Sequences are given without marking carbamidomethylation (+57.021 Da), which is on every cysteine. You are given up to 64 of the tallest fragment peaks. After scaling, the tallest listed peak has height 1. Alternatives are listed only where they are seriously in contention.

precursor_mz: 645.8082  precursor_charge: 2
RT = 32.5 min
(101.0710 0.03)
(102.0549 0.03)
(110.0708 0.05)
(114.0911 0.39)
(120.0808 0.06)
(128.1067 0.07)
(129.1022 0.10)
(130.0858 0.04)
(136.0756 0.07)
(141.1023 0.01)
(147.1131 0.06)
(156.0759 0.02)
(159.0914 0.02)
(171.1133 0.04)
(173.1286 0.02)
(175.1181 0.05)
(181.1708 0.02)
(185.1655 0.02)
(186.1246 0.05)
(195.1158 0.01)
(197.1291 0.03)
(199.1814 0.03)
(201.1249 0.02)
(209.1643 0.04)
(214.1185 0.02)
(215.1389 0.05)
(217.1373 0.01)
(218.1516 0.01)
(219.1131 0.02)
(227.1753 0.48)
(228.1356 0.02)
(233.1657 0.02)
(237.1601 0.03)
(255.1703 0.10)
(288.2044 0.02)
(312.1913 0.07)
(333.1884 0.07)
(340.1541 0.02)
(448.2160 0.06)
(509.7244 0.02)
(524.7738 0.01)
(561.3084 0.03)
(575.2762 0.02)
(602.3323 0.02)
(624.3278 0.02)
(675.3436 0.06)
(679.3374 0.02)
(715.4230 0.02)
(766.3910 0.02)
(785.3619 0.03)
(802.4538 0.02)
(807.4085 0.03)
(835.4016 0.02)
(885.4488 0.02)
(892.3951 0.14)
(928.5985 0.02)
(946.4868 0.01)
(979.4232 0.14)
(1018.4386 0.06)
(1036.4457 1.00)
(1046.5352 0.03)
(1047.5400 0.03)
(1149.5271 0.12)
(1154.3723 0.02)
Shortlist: {"[Acetyl]-VIGSGCNLDSAR": "99%"}
Elemental formula: C51H87N17O20S
Error: -1.2 ppm
Matched intensity: 68%
Bond coverage: 9 of 11
Peak annotations: 1036.45: y10; 227.18: a2; 114.09: a1; 979.42: y9; 892.40: y8; 1149.53: y11; 255.17: b2; 312.19: b3; 333.19: y3; 1018.44: y10-H2O; 448.22: y4; 675.34: y6; 175.12: y1; 171.11: IG internal; 561.31: y5; 237.16: b2-H2O; 575.28: y11++; 228.14: NL internal; 509.72: y10-H2O++

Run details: The sample comes from Homo sapiens. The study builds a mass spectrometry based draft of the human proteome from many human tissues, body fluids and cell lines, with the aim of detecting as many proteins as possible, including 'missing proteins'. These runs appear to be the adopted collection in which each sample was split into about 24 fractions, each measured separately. Protein digestion was performed with trypsin. The technique used to fragment the peptides was HCD.